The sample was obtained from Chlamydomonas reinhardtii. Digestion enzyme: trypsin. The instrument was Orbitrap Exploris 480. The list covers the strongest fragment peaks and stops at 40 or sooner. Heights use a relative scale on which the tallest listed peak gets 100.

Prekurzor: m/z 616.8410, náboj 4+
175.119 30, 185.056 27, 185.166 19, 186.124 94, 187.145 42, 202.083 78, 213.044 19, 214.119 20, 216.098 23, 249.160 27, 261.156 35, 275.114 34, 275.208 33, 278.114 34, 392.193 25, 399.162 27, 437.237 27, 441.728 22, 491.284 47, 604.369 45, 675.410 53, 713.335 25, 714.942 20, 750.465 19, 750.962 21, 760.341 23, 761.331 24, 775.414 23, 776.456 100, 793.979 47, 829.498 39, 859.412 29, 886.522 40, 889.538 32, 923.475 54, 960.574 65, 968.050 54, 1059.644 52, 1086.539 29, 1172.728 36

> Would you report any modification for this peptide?
No reportable modification.

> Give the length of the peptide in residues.
It has 24 residues.

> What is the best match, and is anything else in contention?
- SNNTIYNASAAGKIVAITALSEKK (confidence 0.99)

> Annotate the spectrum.
185.056 = b2-NH3 | 186.124 = internal GK | 202.083 = b2 | 216.098 = internal NT | 275.208 = y2 | 278.114 = internal YN | 399.162 = b4-H2O | 491.284 = y4 | 604.369 = y5 | 675.410 = y6 | 714.942 = y14++ | 750.465 = y15++ | 750.962 = y15++ isotope | 776.456 = y7 | 793.979 = y16++ | 829.498 = y17++ | 886.522 = y18++ | 889.538 = y8 | 960.574 = y9 | 968.050 = y19++ | 1059.644 = y10 | 1172.728 = y11

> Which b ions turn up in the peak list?
b2.

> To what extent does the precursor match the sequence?
Calculated m/z 616.8406 implies an error of +0.6 ppm.

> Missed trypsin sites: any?
2: after K13 and K23.

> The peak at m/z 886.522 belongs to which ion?
That peak, m/z 886.522, is y18++: the last 18 residues (NASAAGKIVAITALSEKK), charge 2+.